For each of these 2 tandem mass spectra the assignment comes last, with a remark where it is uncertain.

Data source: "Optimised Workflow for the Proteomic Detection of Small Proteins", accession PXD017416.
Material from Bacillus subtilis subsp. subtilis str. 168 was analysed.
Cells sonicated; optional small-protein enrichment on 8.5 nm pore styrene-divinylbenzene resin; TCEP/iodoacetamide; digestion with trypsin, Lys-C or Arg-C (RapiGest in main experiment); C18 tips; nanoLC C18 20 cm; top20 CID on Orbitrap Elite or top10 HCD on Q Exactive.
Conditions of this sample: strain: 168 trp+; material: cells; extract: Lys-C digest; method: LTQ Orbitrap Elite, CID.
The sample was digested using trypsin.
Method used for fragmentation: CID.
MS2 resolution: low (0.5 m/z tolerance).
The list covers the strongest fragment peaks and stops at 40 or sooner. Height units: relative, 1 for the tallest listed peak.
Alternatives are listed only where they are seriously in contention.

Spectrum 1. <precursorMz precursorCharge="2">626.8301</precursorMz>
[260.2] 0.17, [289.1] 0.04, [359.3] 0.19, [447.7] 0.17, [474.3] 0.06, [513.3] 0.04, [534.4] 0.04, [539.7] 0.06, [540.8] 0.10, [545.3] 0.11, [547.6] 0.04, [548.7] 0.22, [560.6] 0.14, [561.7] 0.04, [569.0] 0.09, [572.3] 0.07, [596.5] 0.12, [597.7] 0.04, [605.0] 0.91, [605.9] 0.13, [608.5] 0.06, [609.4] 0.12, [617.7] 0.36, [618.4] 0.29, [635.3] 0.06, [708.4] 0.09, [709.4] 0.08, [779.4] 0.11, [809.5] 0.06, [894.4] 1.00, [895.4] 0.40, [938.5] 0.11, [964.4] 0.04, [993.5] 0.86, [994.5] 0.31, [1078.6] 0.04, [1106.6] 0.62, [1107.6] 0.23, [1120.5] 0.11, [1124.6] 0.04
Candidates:
1) [+57.0215]-TRETYADVIK (75%)
Explained peaks: 260.2 -> y2, 359.3 -> y3, 474.3 -> y4, 708.4 -> y6, 809.5 -> y7, 938.5 -> y8, 779.4 -> b6, 894.4 -> b7, 447.7 -> b7^2+, 993.5 -> b8, 1106.6 -> b9, 1078.6 -> a9, 545.3 -> b4 or y5, 617.7 -> precursor-H2O^2+, 895.4 -> b7 isotope, 994.5 -> b8 isotope, 1107.6 -> b9 isotope

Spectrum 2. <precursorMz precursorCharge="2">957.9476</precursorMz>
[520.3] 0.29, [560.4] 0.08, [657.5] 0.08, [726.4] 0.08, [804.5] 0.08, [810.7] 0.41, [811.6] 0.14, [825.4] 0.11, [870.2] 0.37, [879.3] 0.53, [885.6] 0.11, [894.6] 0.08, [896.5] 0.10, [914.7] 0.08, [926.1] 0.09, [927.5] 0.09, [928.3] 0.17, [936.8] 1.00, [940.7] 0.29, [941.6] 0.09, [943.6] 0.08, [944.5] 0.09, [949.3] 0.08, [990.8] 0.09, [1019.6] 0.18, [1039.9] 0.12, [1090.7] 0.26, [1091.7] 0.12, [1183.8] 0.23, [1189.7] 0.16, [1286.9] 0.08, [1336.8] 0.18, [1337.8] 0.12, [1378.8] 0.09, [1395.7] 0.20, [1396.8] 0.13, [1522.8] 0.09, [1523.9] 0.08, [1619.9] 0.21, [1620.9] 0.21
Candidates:
1) [+43.0058]-DHPWFVASQFHPEFK (80%)
Explained peaks: 520.3 -> y4, 657.5 -> y5, 804.5 -> y6, 1019.6 -> y8, 1090.7 -> y9, 1189.7 -> y10, 1336.8 -> y11, 1522.8 -> y12, 1619.9 -> y13, 810.7 -> y13^2+, 879.3 -> y14^2+, 726.4 -> b5, 825.4 -> b6, 896.5 -> b7, 1395.7 -> b11, 914.7 -> y7-H2O, 870.2 -> y14-H2O^2+, 1378.8 -> b11-NH3, 949.3 -> precursor-H2O^2+, 1091.7 -> y9 isotope, 1337.8 -> y11 isotope, 1396.8 -> b11 isotope, 1523.9 -> y12 isotope, 1620.9 -> y13 isotope